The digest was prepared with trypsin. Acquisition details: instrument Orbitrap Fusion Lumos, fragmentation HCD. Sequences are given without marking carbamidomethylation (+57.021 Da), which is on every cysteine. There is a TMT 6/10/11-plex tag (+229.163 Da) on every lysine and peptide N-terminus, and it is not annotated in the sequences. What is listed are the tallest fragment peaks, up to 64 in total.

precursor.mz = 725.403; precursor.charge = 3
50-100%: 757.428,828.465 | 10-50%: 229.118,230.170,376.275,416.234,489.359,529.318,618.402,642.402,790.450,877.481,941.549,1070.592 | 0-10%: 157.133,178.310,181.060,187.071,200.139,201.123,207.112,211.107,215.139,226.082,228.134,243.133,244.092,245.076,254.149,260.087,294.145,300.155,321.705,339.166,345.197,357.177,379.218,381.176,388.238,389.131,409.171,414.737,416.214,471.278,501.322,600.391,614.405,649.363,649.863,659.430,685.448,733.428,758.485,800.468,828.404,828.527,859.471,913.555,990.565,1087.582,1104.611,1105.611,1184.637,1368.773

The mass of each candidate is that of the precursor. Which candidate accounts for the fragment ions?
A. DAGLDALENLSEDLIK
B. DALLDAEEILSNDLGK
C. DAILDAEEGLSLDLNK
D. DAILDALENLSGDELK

Choice D (DAILDALENLSGDELK). Tally of matched b and y ions: 4 for A, 7 for B, 7 for C and 17 for D.

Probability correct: 0.99
Peak identities:
m/z 376.275: y1 +K
m/z 489.359: y2 +L
m/z 618.402: y3 +E
m/z 733.428: y4 +D
m/z 790.450: y5 +G
m/z 877.481: y6 +S
m/z 990.565: y7 +L
m/z 1104.611: y8 +N
m/z 345.197: b1 +D
m/z 416.234: b2 +A
m/z 529.318: b3 +I
m/z 642.402: b4 +L
m/z 757.428: b5 +D
m/z 828.465: b6 +A
m/z 941.549: b7 +L
m/z 1070.592: b8 +E
m/z 1184.637: b9 +N
m/z 600.391: y3-H2O
m/z 859.471: y6-H2O
m/z 1087.582: y8-NH3
m/z 388.238: a2
m/z 501.322: a3
m/z 614.405: a4
m/z 800.468: a6
m/z 913.555: a7
m/z 187.071: int(DA)
m/z 200.139: int(NL-CO)
m/z 201.123: int(LS)
m/z 215.139: int(LE-CO)
m/z 226.082: int(EN-H2O)
m/z 228.134: int(NL)
m/z 229.118: int(LD)
m/z 243.133: int(LE)
m/z 244.092: int(EN)
m/z 245.076: int(DE)
m/z 260.087: int(SGD)
m/z 300.155: int(LDA)
m/z 339.166: int(LEN-H2O)
m/z 357.177: int(LEN)
m/z 389.131: int(SGDE)
m/z 230.170: cleaved tag